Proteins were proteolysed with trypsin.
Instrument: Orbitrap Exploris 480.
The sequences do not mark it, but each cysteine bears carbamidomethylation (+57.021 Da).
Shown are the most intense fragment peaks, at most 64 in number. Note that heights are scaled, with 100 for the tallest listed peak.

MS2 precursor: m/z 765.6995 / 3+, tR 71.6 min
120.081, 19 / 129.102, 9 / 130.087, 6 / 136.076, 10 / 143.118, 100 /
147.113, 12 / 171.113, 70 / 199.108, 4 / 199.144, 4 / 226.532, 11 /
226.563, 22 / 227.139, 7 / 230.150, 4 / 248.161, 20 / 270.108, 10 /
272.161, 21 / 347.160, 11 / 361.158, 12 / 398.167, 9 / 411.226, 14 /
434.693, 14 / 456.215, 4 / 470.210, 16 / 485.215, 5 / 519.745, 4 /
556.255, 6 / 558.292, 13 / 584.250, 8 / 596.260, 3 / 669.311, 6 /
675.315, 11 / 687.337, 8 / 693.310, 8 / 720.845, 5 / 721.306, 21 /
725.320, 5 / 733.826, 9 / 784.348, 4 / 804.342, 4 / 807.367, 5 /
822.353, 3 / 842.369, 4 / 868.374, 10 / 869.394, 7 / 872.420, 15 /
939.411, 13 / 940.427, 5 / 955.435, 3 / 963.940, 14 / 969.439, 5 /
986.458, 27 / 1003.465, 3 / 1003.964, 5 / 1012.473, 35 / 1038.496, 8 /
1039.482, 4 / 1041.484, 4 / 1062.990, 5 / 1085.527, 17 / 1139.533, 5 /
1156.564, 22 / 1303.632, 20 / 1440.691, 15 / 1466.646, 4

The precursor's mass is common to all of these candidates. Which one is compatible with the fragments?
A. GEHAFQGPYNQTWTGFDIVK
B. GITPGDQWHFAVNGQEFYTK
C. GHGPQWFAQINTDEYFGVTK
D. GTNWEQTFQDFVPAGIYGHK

Chosen: B (GITPGDQWHFAVNGQEFYTK). Matching b and y ions: 1 for A, 20 for B, 3 for C and 1 for D.

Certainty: almost certain
Fragment ions: a2 (143.12), b2 (171.11), y17^2 (1012.47), y8 (986.46), y10 (1156.56), b3 (272.16), int(PGDQWH) (721.31), y2 (248.16), y11 (1303.63), F immonium (120.08), y9 (1085.53), y12 (1440.69), y7 (872.42), y16^2 (963.94), y3 (411.23), y4 (558.29), y1 (147.11), y17^3 (675.32), int(PGD) (270.11), Y immonium (136.08), y1-18 (129.10), int(PGDQ) (398.17), int(PGDQW) (584.25), y5 (687.34), b16^2 (869.39), y1-17 (130.09), b7 (669.31), y8-17 (969.44), y17-17^2 (1003.96), y12^2 (720.85), y18^2 (1062.99), y8-17^2 (485.22), b10 (1139.53), y2-18 (230.15), int(TP) (199.11), y17-18^2 (1003.47), y16-17^2 (955.44)